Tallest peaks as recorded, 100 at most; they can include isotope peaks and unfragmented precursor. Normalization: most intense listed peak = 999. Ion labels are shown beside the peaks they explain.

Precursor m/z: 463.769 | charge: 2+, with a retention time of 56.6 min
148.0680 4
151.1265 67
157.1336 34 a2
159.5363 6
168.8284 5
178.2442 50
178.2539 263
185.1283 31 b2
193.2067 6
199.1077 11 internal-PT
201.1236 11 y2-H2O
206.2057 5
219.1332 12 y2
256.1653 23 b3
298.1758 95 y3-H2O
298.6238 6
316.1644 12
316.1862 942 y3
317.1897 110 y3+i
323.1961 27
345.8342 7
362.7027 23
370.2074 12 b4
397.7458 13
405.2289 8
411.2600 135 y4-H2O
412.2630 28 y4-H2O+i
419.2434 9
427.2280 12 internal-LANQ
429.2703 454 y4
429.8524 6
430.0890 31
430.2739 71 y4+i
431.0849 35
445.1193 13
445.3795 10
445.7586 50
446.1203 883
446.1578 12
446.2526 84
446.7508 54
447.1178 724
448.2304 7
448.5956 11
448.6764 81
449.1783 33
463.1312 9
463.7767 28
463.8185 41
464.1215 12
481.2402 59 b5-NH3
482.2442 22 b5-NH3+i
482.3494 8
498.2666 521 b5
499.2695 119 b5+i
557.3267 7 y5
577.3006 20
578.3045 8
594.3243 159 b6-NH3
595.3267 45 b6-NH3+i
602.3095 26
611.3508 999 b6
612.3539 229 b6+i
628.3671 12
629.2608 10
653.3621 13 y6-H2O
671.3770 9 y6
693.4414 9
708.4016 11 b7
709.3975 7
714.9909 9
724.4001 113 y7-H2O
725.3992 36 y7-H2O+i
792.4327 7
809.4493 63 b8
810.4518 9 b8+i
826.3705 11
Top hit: ALANQIPTV
Probability: 99%
Also possible: none
Modified residues: none | Formula: C41H71N11O13 | Bond coverage: 7 of 8 | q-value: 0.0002 | Organism: Homo sapiens | Residues whose order the peaks leave open: A1-L2

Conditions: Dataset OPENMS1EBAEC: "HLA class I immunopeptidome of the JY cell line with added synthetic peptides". Biological source: Homo sapiens. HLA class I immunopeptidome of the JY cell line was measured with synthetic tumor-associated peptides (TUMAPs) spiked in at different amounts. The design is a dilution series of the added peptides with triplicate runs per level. Digestion: none; peptides measured without protease treatment. Ions fragmented via CID.